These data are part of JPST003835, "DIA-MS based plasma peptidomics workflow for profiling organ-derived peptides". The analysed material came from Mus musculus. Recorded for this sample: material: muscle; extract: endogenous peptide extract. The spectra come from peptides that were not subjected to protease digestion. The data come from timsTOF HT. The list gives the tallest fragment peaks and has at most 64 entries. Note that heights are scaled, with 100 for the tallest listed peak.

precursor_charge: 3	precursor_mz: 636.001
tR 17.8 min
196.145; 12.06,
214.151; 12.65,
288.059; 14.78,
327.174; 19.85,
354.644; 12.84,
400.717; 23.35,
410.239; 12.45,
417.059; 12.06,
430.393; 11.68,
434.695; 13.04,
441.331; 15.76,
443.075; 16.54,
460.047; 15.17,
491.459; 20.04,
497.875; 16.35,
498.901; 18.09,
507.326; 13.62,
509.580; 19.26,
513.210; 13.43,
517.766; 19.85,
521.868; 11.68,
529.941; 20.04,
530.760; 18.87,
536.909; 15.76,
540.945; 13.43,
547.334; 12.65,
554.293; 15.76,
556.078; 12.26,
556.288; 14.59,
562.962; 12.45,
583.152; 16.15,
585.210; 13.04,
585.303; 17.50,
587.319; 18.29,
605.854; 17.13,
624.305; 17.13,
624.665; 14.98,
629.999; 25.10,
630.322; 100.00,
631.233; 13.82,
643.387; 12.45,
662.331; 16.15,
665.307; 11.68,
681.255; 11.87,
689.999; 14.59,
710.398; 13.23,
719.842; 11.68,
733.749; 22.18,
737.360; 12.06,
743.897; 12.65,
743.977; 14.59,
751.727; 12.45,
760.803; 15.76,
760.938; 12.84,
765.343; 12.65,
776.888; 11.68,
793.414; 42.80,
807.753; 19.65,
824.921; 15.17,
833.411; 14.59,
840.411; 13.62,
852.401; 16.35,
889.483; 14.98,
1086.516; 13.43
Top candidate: QLLLDHANNSSKKFYQ
Probability correct: 90%
PTMs: none
Elemental formula: C85H132N24O26
Calculated monoisotopic mass: 1904.9745 Da
Bond coverage: 5 of 15
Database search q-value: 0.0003
From protein: Trifunctional enzyme subunit alpha, mitochondrial (Hadha, Q8BMS1)
Identified fragments: {"a2": 214.151, "y6++": 400.717, "y4": 585.303, "p-H2O+++": 629.999, "p-NH3+++": 630.322, "y11++": 662.331, "y12++": 719.842, "y15++": 889.483}